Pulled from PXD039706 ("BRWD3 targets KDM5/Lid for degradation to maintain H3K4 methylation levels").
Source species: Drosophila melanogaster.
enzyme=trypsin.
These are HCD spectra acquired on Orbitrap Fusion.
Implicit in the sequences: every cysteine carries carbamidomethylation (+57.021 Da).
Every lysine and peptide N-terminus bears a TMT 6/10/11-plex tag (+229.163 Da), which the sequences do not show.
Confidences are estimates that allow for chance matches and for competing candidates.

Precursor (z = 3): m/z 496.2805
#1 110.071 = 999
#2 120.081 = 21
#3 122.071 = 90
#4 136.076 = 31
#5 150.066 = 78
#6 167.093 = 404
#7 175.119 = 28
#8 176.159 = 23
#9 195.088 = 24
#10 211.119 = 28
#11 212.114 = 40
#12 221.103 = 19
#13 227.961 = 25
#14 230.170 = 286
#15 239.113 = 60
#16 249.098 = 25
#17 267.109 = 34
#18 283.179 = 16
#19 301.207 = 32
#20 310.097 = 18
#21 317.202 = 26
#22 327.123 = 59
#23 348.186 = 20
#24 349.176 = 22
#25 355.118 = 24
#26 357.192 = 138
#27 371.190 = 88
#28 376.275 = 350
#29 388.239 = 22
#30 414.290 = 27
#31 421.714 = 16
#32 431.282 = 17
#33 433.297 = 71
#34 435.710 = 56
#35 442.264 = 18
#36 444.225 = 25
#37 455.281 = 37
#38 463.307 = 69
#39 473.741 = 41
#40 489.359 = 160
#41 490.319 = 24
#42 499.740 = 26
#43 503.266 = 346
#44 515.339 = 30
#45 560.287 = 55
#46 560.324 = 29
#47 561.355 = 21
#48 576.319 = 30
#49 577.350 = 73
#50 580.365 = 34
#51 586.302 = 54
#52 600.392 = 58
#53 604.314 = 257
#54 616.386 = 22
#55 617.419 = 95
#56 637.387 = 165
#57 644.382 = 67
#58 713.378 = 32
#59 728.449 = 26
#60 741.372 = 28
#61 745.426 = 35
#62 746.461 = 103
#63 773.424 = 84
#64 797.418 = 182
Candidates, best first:
1) AITEEHNSK (very high)
Formula: C58[13C]8H109N15[15N]2O21 | Bond coverage: 8 of 8 | Order not shown by the fragments: none
Peaks accounted for: 110.071 -> immonium H | 230.170 -> cleaved tag | 301.207 -> b1+ | 376.275 -> y1+ | 414.290 -> b2+ | 463.307 -> y2+ | 515.339 -> b3+ | 560.324 -> y3-NH3+ | 577.350 -> y3+ | 616.386 -> a4+ | 644.382 -> b4+ | 745.426 -> a5+ | 773.424 -> b5+